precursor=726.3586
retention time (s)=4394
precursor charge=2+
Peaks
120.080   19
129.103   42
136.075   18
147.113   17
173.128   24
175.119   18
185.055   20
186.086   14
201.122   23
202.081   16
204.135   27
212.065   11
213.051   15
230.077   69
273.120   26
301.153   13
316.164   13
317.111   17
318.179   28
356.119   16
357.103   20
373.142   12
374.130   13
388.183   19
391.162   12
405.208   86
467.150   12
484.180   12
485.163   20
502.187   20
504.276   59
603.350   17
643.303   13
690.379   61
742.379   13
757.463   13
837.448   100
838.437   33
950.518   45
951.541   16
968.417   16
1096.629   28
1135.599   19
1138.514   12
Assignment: DNSGQIFSVVSNGK
Posterior probability: 0.99
Runners-up: none
Chemical formula: C61H98N18O23 | Bond coverage: 12 of 13 | Protein match: Thrombospondin-1 (Thbs1, A0A0G2JV24) | Location: 111-124 | Species: Rattus norvegicus | Precursor neutral mass: 1450.703 Da | Residues whose order the peaks leave open: D1-N2
Explained peaks: 120.080 = Imm-F | 129.103 = y1-H2O | 147.113 = y1 | 186.086 = internal GQ | 202.081 = a2 | 204.135 = y2 | 212.065 = b2-H2O | 213.051 = b2-NH3 | 230.077 = b2 | 273.120 = internal SGQ | 301.153 = y3-NH3 | 317.111 = b3 | 318.179 = y3 | 356.119 = b4-H2O | 357.103 = b4-NH3 | 374.130 = b4 | 388.183 = y4-NH3 | 405.208 = y4 | 484.180 = b5-H2O | 485.163 = b5-NH3 | 502.187 = b5 | 504.276 = y5 | 603.350 = y6 | 690.379 = y7 | 837.448 = y8 | 950.518 = y9 | 1135.599 = y11

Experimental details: Organism(s): Rattus norvegicus. Protease used: trypsin. The instrument was Q Exactive.